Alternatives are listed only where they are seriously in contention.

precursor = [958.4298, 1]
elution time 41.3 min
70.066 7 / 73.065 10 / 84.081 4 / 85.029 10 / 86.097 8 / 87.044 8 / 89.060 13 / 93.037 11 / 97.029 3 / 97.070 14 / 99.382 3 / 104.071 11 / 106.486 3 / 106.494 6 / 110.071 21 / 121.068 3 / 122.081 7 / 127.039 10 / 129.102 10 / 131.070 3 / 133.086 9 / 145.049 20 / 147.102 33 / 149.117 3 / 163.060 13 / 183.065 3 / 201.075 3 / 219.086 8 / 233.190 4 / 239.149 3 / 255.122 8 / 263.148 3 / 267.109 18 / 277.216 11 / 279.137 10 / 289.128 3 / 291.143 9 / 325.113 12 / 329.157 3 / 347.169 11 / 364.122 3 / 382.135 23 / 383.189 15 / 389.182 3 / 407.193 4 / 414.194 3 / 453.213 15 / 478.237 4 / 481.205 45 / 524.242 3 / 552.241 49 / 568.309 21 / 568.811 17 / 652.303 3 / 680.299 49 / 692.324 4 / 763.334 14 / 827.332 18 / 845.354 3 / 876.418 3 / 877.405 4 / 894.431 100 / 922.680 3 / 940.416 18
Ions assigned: 86.097 immonium L/I | 110.071 immonium H | 267.109 b2 | 279.137 y2 | 382.135 b3 | 389.182 y3-H2O | 407.193 y3 | 478.237 y4 | 481.205 b4 | 524.242 a5 | 552.241 b5 | 652.303 a6 | 680.299 b6 | 692.324 y6 | 763.334 b7-CH4SO | 827.332 b7 | 894.431 parent-CH4SO | 940.416 parent-H2O
First choice: HEDVAQM(+15.99)L, probability 99%
Mods: oxidation on M7
Formula: C39H63N11O15S
Precursor error: -0.1 ppm
Intensity explained: 51%
Taxon: Homo sapiens
Precursor neutral mass: 957.423 Da

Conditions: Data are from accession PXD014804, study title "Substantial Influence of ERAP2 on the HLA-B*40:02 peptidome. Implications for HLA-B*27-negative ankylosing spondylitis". Sampled organism(s): Homo sapiens. Sample conditions: strain: HMy2.C1R transfected with HLA-B*40:02; material: B lymphoblastoid cells; extract: HLA class I-bound peptides (W6/32 immunoaffinity, acid elution). Peptides analyzed as is, no protease digest. Data were collected with HCD fragmentation on Q Exactive.